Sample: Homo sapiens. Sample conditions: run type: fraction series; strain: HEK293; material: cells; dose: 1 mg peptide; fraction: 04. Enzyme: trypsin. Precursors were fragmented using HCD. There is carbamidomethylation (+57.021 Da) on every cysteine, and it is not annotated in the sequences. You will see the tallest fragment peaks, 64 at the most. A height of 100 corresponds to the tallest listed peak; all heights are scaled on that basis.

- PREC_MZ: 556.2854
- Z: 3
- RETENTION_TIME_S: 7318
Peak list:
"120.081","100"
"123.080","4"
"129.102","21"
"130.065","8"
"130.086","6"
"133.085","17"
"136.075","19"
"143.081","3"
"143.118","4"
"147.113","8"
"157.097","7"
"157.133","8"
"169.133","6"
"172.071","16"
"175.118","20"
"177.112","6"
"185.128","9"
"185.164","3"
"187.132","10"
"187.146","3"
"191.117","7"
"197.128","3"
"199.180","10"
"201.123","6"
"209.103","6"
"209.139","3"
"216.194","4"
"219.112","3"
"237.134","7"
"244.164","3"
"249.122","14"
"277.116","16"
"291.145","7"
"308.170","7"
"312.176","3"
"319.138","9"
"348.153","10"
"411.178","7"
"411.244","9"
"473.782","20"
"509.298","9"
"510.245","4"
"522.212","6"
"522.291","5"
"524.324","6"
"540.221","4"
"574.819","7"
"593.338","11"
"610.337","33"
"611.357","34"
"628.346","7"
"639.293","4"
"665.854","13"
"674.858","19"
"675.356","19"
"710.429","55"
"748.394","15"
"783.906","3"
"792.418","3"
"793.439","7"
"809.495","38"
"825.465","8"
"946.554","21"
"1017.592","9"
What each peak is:
- imm. F, 120.081
- b2, 172.071
- y1, 175.118
- internal AF-CO, 191.117
- internal SL, 201.123
- internal AH, 209.103
- internal HV-CO, 209.139
- internal AF, 219.112
- internal HV, 237.134
- internal FE-CO, 249.122
- internal FE, 277.116
- a3, 291.145
- internal AHV, 308.170
- y2, 312.176
- b3, 319.138
- internal AFE, 348.153
- internal AMAH, 411.178
- y3, 411.244
- y8(2+), 473.782
- y9(2+), 509.298
- y4, 524.324
- y10(2+), 574.819
- y11(2+), 610.337
- y5, 611.357
- y12-H2O(2+), 665.854
- y12(2+), 674.858
- y12(2+) 13C, 675.356
- y6, 710.429
- y13(2+), 748.394
- y14(2+), 783.906
- y7, 809.495
- y8, 946.554
- y9, 1017.592
Assignment: (+43.01)-GAFEAMAHVVSLVHR (confidence 99%)
Elemental formula: C73H115N23O20S
Mass error: -3.9 ppm
Intensity explained: 71%
Protein: Dedicator of cytokinesis protein 6 (DOCK6, Q96HP0)
Location: 803-817
Species: Homo sapiens